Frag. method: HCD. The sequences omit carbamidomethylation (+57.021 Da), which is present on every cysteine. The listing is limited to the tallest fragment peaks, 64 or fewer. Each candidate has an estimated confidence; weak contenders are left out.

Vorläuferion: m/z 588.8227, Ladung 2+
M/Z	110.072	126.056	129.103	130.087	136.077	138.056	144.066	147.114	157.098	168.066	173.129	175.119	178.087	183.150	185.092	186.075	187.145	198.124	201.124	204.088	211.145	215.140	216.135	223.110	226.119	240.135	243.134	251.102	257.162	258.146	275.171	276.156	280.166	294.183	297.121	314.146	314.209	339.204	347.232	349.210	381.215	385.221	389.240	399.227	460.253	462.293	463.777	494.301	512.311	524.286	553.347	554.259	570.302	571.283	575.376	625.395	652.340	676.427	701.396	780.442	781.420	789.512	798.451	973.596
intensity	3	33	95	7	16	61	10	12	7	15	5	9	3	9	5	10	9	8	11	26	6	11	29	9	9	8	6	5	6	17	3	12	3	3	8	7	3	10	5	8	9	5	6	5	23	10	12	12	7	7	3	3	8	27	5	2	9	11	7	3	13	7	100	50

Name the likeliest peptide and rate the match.
YSKPIQGQQK - very strong

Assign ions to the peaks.
- y1-H2O+, 129.103
- y1-NH3+, 130.087
- imm. Y, 136.077
- y1+, 147.114
- a2+, 223.110
- b2+, 251.102
- y2-H2O+, 257.162
- y2-NH3+, 258.146
- y2+, 275.171
- QGQ internal, 314.146
- PIQ internal, 339.204
- y3-H2O+, 385.221
- y4+, 460.253
- y8++, 463.777
- PIQGQ internal, 524.286
- y5-NH3+, 571.283
- PIQGQQ internal, 652.340
- y6+, 701.396
- y7-NH3+, 781.420
- y7+, 798.451

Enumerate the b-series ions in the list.
b2.

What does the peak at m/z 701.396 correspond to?
The annotation at m/z 701.396 is y6+, which stands for the last 6 residues (IQGQQK), charge 1+.

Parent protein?
Succinate dehydrogenase [ubiquinone] flavoprotein subunit, mitochondrial (SDHA, P31040), residues 606 to 615.

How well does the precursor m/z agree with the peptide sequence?
The m/z should be 588.8222 in theory, so the error is +0.8 ppm.